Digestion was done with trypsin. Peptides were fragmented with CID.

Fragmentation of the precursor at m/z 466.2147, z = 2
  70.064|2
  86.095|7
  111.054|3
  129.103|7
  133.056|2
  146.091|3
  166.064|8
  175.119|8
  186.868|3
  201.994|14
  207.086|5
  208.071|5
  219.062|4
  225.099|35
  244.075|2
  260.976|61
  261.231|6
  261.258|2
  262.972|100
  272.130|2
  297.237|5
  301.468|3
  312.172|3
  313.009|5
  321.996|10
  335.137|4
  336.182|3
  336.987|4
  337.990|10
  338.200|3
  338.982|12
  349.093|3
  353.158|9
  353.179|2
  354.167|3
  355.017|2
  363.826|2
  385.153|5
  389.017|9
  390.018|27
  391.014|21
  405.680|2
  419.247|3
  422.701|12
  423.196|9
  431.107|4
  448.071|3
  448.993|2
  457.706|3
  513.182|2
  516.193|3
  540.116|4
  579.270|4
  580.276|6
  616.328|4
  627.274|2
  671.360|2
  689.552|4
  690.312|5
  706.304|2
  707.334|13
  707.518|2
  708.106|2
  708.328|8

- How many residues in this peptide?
  Length: 7 residues.

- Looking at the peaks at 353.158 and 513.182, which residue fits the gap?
  A difference of 160.024 is observed; it matches cysteine (C) with carbamidomethylation, residue mass 160.031.

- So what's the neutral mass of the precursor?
  The m/z less the proton mass (1.00728), all multiplied by 2, is 930.415 Da.

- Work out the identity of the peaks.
  b2: 225.10
y5: 707.33
y6²⁺: 422.70
b3: 353.16
y1: 175.12
immonium L/I: 86.10
b2-H2O: 207.09
y5-NH3: 690.31
y4: 579.27
y3: 419.25
y5²⁺: 354.17
precursor-NH3²⁺: 457.71
b4: 513.18

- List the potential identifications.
  SHQC[Carbamidomethyl]LMR
Conf.: 0.98

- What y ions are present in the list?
  y1, y3, y4, y5 and y6.

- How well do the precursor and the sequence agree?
  Calculation gives m/z 466.2155, hence an error of -1.7 ppm.

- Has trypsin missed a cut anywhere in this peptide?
  No.